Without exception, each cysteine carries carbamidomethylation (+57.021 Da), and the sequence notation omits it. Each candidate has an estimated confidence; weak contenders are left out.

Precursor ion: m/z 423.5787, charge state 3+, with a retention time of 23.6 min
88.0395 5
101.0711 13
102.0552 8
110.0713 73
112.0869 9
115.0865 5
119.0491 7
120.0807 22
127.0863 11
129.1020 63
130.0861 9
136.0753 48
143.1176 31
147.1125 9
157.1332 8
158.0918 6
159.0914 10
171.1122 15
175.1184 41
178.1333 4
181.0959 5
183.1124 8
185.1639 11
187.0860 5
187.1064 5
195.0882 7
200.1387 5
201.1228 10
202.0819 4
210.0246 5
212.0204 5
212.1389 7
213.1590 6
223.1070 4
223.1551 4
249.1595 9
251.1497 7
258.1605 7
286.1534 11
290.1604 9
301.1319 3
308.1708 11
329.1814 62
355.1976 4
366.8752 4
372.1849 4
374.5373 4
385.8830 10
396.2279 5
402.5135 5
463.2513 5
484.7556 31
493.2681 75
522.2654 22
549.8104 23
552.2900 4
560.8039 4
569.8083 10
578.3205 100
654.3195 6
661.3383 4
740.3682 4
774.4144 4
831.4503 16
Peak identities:
ion	m/z
y1	175.1184
y4	522.2654
y6²⁺	396.2279
y8²⁺	493.2681
y8³⁺	329.1814
y9²⁺	549.8104
y9³⁺	366.8752
y10²⁺	578.3205
y10³⁺	385.8830
b2	171.1122
y1-NH3	158.0918
y5-NH3	661.3383
y7-NH3	831.4503
y8-NH3²⁺	484.7556
y10-NH3²⁺	569.8083
a2	143.1176
internal-HG	195.0882
internal-LH-CO	223.1551
internal-LH	251.1497
internal-GLH	308.1708
imm(H)	110.0713
imm(R-NH3)	112.0869
imm(Y)	136.0753
Best candidate: LGLHGLRPSYR (99%)
Mods: none
Monoisotopic mass: 1267.7149 Da
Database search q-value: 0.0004
From protein: ADP-ribosylation factor (Arf1, B7FR50)
Protein positions: 143-153
Species: Phaeodactylum tricornutum
Observed mass: 1267.714 Da

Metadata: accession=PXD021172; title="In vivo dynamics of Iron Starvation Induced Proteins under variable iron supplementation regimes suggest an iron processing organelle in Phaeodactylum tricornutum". Sample from Phaeodactylum tricornutum. Conditions of this sample: material: cells. The protein sample was treated with trypsin for digestion. Data acquired on Q Exactive Plus.